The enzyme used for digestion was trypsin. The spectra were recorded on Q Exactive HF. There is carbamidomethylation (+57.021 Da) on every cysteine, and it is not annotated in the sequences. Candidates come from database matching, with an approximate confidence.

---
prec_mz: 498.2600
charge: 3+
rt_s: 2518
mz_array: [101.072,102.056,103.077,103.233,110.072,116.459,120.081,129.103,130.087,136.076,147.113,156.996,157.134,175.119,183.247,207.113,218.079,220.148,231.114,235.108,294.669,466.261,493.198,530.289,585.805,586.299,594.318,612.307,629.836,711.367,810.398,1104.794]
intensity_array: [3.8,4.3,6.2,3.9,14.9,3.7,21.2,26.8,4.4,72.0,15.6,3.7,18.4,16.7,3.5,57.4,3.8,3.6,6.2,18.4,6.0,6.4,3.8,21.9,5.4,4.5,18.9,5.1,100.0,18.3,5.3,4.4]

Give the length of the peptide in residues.
12 residues.

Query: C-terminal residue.
R, arginine.

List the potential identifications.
{"AYAQQLTEWARR": "99%"}

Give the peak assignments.
175.119 [y1]; 294.669 [y4++]; 466.261 [y7++]; 530.289 [y8++]; 594.318 [y9++]; 629.836 [y10++]; 711.367 [y11++]; 235.108 [b2]; 585.805 [y9-NH3++]; 207.113 [a2]; 101.072 [immonium Q]; 102.056 [immonium E]; 136.076 [immonium Y]

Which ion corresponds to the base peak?
For m/z 629.836, the assignment is y10++: the last 10 residues (AQQLTEWARR), charge 2+.

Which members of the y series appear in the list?
y1, y4, y7, y8, y9, y10 and y11.

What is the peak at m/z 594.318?
The signal at m/z 594.318 is annotated y9++: the last 9 residues (QQLTEWARR), charge 2+.